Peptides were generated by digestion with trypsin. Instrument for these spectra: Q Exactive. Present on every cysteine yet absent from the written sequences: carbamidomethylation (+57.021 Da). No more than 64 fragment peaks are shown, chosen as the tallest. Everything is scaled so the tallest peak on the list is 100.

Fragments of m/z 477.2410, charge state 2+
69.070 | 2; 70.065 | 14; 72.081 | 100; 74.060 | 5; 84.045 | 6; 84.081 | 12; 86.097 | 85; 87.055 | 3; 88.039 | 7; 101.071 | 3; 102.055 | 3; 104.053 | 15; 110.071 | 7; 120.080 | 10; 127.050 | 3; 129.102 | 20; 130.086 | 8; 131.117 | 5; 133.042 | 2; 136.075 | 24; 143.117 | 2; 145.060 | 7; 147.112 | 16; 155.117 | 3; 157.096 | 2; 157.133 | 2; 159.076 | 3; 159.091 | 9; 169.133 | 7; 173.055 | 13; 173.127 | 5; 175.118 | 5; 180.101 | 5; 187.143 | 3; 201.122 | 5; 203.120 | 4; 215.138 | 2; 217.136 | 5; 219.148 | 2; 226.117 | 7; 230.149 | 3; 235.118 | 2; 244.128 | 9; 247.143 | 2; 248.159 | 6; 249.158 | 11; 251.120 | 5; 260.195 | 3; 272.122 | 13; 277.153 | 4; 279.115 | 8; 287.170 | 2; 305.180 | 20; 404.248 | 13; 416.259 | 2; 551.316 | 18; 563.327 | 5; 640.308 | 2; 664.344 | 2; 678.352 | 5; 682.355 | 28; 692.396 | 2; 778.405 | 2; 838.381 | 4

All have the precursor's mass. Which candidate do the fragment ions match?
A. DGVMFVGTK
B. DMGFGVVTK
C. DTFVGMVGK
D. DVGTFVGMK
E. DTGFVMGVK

A fits best.

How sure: 0.99
Interpreted peaks: y1 at 147.11, y2 at 248.16, y3 at 305.18, y4 at 404.25, y5 at 551.32, y6 at 682.36, b2 at 173.06, b3 at 272.12, y1-H2O at 129.10, y1-NH3 at 130.09, y2-H2O at 230.15, y3-H2O at 287.17, y6-H2O at 664.34, a1 at 88.04, a2 at 145.06, a3 at 244.13, int GV at 157.10, int GT at 159.08, int FV-CO at 219.15, int FV at 247.14, int MF-CO at 251.12, int MF at 279.12, immonium V at 72.08, immonium T at 74.06, immonium K-NH3 at 84.08, immonium M at 104.05, immonium F at 120.08